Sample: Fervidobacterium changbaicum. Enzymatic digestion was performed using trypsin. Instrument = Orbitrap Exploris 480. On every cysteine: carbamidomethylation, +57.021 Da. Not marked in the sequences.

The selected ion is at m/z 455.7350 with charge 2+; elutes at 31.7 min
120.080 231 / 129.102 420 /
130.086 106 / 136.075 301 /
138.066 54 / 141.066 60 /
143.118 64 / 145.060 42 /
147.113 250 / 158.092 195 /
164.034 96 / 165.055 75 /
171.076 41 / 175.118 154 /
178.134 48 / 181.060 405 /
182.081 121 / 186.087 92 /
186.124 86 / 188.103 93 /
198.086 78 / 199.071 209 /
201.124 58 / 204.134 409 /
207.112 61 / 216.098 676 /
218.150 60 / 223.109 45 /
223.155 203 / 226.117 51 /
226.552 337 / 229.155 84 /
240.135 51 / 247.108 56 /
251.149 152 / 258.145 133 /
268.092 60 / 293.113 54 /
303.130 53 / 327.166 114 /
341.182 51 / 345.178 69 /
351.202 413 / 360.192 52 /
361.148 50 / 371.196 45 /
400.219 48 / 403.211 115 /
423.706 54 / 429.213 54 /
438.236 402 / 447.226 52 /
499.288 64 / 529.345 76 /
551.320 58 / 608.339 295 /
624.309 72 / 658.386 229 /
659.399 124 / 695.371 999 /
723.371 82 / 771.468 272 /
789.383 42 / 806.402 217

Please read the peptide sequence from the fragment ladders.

Precursor (2+) at m/z 455.7350: neutral mass 909.455 Da.

With water plus a proton (19.018) as the starting point, the y ladder from the C-terminus reads:
y1 147.113: +128.095 = K
y2 204.134: +57.021 = G
y3 351.202: +147.068 = F
y4 438.236: +87.034 = S
y5 551.320: +113.084 = L/I
y6 608.339: +57.019 = G
y7 695.371: +87.032 = S
From the last y ion to the whole peptide (MH+): 215.09 = tentatively N + T, or Q + S, order unknown

Start at 1.007 (a proton) and follow the b series from the N-terminus:
b2 216.098: +215.091 = tentatively N + T, or Q + S, order unknown
b3 303.130: +87.032 = S

Combined: <215.091>SGLSFGK. These steps give only the mass of each gap. Leu and Ile weigh the same, so both are written L.

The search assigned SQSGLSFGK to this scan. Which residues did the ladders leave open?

- SQ: calculated 215.091, observed 215.091
Calculated mass 909.456 Da; observed 909.455 Da.

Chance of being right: 99%
Marked peaks:
m/z 120.080: Imm-F
m/z 129.102: y1-H2O
m/z 130.086: y1-NH3
m/z 145.060: internal-SG
m/z 147.113: y1
m/z 186.124: y2-H2O
m/z 188.103: a2
m/z 198.086: b2-H2O
m/z 199.071: b2-NH3
m/z 201.124: internal-LS
m/z 204.134: y2
m/z 216.098: b2
m/z 240.135: internal-SGL-H2O
m/z 258.145: internal-SGL
m/z 303.130: b3
m/z 345.178: internal-SGLS
m/z 351.202: y3
m/z 403.211: y8-H2O^2+
m/z 438.236: y4
m/z 447.226: precursor-NH3^2+
m/z 551.320: y5
m/z 608.339: y6
m/z 695.371: y7
m/z 806.402: y8-NH3